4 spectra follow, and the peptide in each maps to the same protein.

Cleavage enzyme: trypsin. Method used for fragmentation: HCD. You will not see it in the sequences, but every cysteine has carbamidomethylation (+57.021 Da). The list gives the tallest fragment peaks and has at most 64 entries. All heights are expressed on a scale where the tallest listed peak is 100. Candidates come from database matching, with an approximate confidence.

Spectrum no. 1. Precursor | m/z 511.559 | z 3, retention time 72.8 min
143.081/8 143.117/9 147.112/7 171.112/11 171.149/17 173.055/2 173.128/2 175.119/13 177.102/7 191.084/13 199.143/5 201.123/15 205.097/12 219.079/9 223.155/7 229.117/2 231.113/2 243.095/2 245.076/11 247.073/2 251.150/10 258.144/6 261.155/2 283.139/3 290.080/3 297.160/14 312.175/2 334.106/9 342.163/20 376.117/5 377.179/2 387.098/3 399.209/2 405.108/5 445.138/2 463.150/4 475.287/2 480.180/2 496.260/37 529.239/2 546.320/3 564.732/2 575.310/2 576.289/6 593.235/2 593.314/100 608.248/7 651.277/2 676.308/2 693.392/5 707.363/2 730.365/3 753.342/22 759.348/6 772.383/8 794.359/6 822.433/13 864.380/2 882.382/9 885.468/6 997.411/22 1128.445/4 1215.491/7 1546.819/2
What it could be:
1) FGISMDECPPSHR: 0.99
What each peak is: y5 = 593.314; y4 = 496.260; y8 = 997.411; y6 = 753.342; int. IS = 201.123; y5^2+ = 297.160; y1 = 175.119; int. SM-28 = 191.084; b2 = 205.097; int. DE = 245.076; int. GI = 171.112; y7 = 882.382; int. SMD = 334.106; int. GI-28 = 143.117; int. SM = 219.079; y10 = 1215.491; a2 = 177.102; y10^2+ = 608.248; int. GIS = 258.144; y5-17 = 576.289; int. DEC = 405.108; int. MDE = 376.117; int. SMDE = 463.150; y9 = 1128.445; int. EC = 290.080; int. DEC-18 = 387.098; y2 = 312.175; y6^2+ = 377.179; y9^2+ = 564.732; b6 = 651.277; y5-18 = 575.310; y7-18 = 864.380; y3 = 399.209; int. MD = 247.073; int. IS-28 = 173.128

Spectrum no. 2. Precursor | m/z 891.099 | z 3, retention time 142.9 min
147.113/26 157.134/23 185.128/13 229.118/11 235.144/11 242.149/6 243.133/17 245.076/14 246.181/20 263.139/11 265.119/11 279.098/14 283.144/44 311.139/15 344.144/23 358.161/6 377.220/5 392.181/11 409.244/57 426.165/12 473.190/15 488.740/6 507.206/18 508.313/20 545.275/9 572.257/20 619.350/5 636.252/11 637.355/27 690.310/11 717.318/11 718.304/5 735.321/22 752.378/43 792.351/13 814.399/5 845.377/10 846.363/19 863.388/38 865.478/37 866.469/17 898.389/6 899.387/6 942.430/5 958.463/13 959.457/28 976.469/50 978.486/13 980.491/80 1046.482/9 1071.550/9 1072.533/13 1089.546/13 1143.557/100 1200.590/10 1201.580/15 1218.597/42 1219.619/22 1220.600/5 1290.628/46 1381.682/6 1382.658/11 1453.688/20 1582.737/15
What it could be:
1) ALGYNSEQLLEYFYDLDEVYVK: 0.99
What each peak is: y9 = 1143.557; y8 = 980.491; y3 = 409.244; b9 = 976.469; y10 = 1290.628; int. YF-28 = 283.144; y6 = 752.378; b11 = 1218.597; b8 = 863.388; y5 = 637.355; y1 = 147.113; a2 = 157.134; int. DLD = 344.144; y4 = 508.313; y11 = 1453.688; y2 = 246.181; b8-17 = 846.363; int. YDLD = 507.206; int. LE = 243.133; int. YF = 311.139; b11-17 = 1201.580; y12 = 1582.737; int. DLDE = 473.190; int. DE = 245.076; int. YD = 279.098; b2 = 185.128; b9-18 = 958.463; b10 = 1089.546; b10-17 = 1072.533; int. FYD = 426.165; int. VY = 263.139; int. YDL = 392.181; b7-18 = 717.318; int. VY-28 = 235.144; int. DL = 229.118; b8-18 = 845.377; b11-18 = 1200.590; b10-18 = 1071.550; b3 = 242.149; int. LDE = 358.161; b7-17 = 718.304; y5-18 = 619.350

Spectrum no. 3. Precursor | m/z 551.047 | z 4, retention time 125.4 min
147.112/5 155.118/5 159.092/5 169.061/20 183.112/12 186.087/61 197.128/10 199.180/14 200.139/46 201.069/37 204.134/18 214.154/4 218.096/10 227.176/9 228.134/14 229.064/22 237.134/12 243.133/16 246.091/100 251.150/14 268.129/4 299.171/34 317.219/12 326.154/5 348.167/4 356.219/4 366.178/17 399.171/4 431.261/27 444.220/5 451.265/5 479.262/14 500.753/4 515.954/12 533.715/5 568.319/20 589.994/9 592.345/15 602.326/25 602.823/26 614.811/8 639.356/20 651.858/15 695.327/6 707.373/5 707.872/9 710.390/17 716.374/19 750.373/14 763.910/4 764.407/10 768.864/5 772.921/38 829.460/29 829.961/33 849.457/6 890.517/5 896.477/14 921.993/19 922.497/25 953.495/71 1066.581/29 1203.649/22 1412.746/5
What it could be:
1) MNIGQILEVHLGWAAHNLGK: 0.99
What each peak is: b2 = 246.091; y9 = 953.495; int. GQ = 186.087; int. NI-28 = 200.139; y14^2+ = 772.921; int. IGQ = 299.171; y15^2+ isotope = 829.961; y10 = 1066.581; y15^2+ = 829.460; y4 = 431.261; y11^2+ isotope = 602.823; y17^2+ isotope = 922.497; y11^2+ = 602.326; b2-17 = 229.064; y11 = 1203.649; y5 = 568.319; y6 = 639.356; y13^2+ = 716.374; y17^2+ = 921.993; y2 = 204.134; int. EVH = 366.178; y7 = 710.390; int. LE = 243.133; y12^2+ = 651.858; int. NI = 228.134; y8 = 896.477; int. LEVH = 479.262; int. IL-28 = 199.180; int. HL = 251.150; y3 = 317.219; int. VH = 237.134; a2 = 218.096; y14-17^2+ = 764.407; int. IL = 227.176; y13-17^2+ = 707.872; W immonium = 159.092; y1 = 147.112; y13-18^2+ = 707.373; y14-18^2+ = 763.910; int. ILE = 356.219; int. EVH-18 = 348.167; b4-17 = 399.171

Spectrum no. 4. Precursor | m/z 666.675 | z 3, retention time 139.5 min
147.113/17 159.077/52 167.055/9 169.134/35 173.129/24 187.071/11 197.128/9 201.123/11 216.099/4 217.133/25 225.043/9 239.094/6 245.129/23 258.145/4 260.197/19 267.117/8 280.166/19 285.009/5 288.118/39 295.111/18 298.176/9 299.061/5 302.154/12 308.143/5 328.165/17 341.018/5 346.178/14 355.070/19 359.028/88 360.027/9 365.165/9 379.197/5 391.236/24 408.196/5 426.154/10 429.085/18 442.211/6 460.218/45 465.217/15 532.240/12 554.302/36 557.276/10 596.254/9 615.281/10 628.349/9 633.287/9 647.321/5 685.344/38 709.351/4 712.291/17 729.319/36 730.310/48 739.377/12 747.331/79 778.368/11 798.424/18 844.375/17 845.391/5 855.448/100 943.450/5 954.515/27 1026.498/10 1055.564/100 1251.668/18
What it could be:
1) TGEPFTNPVTVGIMYMLK: 0.99
What each peak is: y7 = 855.448; y9 = 1055.564; b7 = 747.331; b2 = 159.077; b7-17 = 730.310; int. PFTN = 460.218; b3 = 288.118; y5 = 685.344; b7-18 = 729.319; y4 = 554.302; int. PV-28 = 169.134; y8 = 954.515; int. PF-28 = 217.133; y3 = 391.236; int. VT-28 = 173.129; int. PF = 245.129; int. PVT-18 = 280.166; y2 = 260.197; int. MY = 295.111; y6 = 798.424; y1 = 147.113; int. PFT-18 = 328.165; b8 = 844.375; int. GIMY = 465.217; int. PFT = 346.178; b5 = 532.240; int. GIM = 302.154; int. GE = 187.071; int. VT = 201.123; int. PFTNP = 557.276; b10-18 = 1026.498; b6-18 = 615.281; int. MYM = 426.154; int. PV = 197.128; int. PVT = 298.176; b6 = 633.287; int. MY-28 = 267.117; int. IMY = 408.196; b9 = 943.450; int. TN = 216.099; int. TVG = 258.145

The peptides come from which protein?
DNA-directed RNA polymerase subunit beta (rpoB, Q6MJ09, Bdellovibrio bacteriovorus).

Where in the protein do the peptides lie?
ALGYNSEQLLEYFYDLDEVYVK (230-251), FGISMDECPPSHR (429-441), MNIGQILEVHLGWAAHNLGK (1148-1167), TGEPFTNPVTVGIMYMLK (1254-1271).

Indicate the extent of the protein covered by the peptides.
Covered residues: 73/1412 (5%).